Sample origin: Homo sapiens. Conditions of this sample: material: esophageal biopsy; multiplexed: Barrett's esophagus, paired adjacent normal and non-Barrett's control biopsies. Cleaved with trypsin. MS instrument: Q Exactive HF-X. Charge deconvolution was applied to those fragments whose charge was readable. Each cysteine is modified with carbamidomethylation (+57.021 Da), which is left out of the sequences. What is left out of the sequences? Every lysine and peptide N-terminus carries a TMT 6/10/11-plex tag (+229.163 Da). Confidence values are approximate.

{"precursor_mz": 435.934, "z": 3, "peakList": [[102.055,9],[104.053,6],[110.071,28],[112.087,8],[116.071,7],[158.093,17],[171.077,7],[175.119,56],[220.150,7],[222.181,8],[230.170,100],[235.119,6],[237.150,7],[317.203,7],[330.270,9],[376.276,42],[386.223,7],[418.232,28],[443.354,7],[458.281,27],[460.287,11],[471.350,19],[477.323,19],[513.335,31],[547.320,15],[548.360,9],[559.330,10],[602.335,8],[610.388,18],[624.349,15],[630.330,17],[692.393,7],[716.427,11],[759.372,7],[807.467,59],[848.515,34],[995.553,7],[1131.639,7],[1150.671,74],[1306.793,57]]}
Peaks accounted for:
112.09: R-NH3 immonium
158.09: y1-NH3
175.12: y1
230.17: intact tag
458.28: b2
559.33: b3
848.52: y5
Call: LDTSQKR, probability 85%
PTMs: only the fixed ones; Chemical formula: C50[13C]8H102N14[15N]2O17; Matched intensity: 30%; Bond coverage: 3 of 6; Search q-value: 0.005; Source protein: Hamartin (TSC1, Q92574); Residues: 902-908; Taxon: Homo sapiens; Neutral mass: 1304.780 Da; Order not shown by the fragments: L1-D2, S4-K6